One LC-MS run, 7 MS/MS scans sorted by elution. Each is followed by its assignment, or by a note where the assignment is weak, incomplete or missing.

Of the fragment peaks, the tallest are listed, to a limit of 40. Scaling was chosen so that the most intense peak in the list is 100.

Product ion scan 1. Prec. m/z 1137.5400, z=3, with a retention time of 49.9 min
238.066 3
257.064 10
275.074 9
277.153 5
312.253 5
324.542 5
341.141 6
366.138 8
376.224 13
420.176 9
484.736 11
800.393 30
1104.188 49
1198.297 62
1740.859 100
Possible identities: unidentified

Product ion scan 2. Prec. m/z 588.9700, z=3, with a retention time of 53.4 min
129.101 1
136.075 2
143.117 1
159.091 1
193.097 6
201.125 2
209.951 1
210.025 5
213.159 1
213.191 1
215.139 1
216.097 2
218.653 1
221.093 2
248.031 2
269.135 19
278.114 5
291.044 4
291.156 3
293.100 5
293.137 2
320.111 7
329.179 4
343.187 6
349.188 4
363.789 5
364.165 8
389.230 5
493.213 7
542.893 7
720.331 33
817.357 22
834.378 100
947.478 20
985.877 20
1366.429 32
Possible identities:
1. GYGVITNIINGGIEC[Carbamidomethyl]GK | fairly confident
Assignments: {"y1-H2O": 129.101, "Imm-Y": 136.075, "a2": 193.097, "internal VI": 213.159, "internal IT": 215.139, "internal TN": 216.097, "b2": 221.093, "b3": 278.114, "y3": 364.165, "y4": 493.213, "y7": 720.331, "y8-NH3": 817.357, "y8": 834.378, "y9": 947.478}

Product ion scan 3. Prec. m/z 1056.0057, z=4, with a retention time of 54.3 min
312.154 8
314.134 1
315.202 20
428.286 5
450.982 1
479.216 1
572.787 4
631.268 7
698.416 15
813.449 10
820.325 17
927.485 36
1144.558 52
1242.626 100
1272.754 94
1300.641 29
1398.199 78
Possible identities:
1. MVLSC[Carbamidomethyl]NDFQTTEPVDPTIFKPLGNNEC[Carbamidomethyl]SVNN[Deamidated]GNVIPAK | tentative
Assignments: {"internal PVD": 312.154, "internal DPT": 314.134, "y3": 315.202, "y4": 428.286, "y7": 698.416, "y8": 813.449, "b7": 820.325, "y9": 927.485, "y23(2+)": 1242.626, "y26(2+)": 1398.199}

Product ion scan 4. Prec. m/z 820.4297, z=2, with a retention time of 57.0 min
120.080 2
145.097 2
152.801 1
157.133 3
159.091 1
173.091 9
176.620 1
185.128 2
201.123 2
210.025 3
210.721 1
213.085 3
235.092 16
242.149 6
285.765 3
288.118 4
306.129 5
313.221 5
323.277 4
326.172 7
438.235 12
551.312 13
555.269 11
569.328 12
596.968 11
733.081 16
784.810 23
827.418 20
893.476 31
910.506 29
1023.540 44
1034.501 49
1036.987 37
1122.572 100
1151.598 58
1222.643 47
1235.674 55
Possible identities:
1. AIGVDLLNNPDLVATD | confident
Assignments: {"internal AT-CO": 145.097, "a2": 157.133, "internal AT": 173.091, "b2": 185.128, "internal PD": 213.085, "y2": 235.092, "b3": 242.149, "y3-H2O": 288.118, "y3": 306.129, "internal PDL": 326.172, "b5-H2O": 438.235, "b6-H2O": 551.312, "b6": 569.328, "b9-NH3": 893.476, "b9": 910.506, "b11": 1122.572, "b12": 1235.674}

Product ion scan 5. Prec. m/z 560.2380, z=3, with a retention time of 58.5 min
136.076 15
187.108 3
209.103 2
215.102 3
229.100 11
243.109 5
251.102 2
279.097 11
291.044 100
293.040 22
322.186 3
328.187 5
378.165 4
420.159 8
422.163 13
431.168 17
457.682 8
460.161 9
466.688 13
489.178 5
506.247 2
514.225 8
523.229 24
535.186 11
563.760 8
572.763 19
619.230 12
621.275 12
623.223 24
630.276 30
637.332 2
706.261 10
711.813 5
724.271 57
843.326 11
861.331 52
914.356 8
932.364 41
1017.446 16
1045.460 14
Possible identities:
1. C[Pyro-carbamidomethyl]LYDVLAHTYGC[Carbamidomethyl]HS | leaning
Assignments: {"Imm-Y": 136.076, "internal DV-CO": 187.108, "internal AH": 209.103, "internal DV": 215.102, "a2": 229.100, "y2": 243.109, "internal YD-CO": 251.102, "internal YD": 279.097, "internal LAH": 322.186, "internal DVL": 328.187, "internal YDV": 378.165, "b3": 420.159, "y7-H2O(2+)": 422.163, "y7(2+)": 431.168, "y8-H2O(2+)": 457.682, "y4": 460.161, "y8(2+)": 466.688, "y9-H2O(2+)": 514.225, "y9(2+)": 523.229, "b4": 535.186, "y10-H2O(2+)": 563.760, "y10(2+)": 572.763, "y11-H2O(2+)": 621.275, "y5": 623.223, "y11(2+)": 630.276, "y6-H2O": 706.261, "y12(2+)": 711.813, "y6": 724.271, "y7-H2O": 843.326, "y7": 861.331, "y8-H2O": 914.356, "y8": 932.364, "y9": 1045.460}

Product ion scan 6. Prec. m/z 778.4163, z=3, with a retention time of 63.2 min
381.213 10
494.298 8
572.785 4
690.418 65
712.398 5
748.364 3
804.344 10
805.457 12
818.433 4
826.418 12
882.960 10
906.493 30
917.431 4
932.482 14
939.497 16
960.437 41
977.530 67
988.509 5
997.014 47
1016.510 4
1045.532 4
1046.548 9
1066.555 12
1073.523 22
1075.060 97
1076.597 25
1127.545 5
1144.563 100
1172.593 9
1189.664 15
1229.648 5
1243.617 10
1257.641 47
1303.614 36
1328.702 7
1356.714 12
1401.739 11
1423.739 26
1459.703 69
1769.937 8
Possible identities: unassigned

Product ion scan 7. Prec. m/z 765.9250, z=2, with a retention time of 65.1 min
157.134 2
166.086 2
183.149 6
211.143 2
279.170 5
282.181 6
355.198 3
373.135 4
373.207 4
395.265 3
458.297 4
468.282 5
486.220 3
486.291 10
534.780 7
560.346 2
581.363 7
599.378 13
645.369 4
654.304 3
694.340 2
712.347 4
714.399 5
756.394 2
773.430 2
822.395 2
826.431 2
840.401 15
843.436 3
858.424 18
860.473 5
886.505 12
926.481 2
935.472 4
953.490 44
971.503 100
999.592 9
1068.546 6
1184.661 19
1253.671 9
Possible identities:
1. ITGTLIDEQPIAIF | confident
Assignments: {"y1": 166.086, "internal PI-CO": 183.149, "internal PI": 211.143, "y2": 279.170, "internal PIA": 282.181, "b4-H2O": 355.198, "internal DEQ": 373.135, "b4": 373.207, "internal PIAI": 395.265, "a5": 458.297, "b5-H2O": 468.282, "internal IDEQ": 486.220, "b5": 486.291, "y5": 560.346, "b6-H2O": 581.363, "b6": 599.378, "b7": 714.399, "b8": 843.436, "b9-H2O": 953.490, "b9": 971.503, "b10": 1068.546}

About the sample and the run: Proteins were digested with trypsin. Instrument = Q Exactive.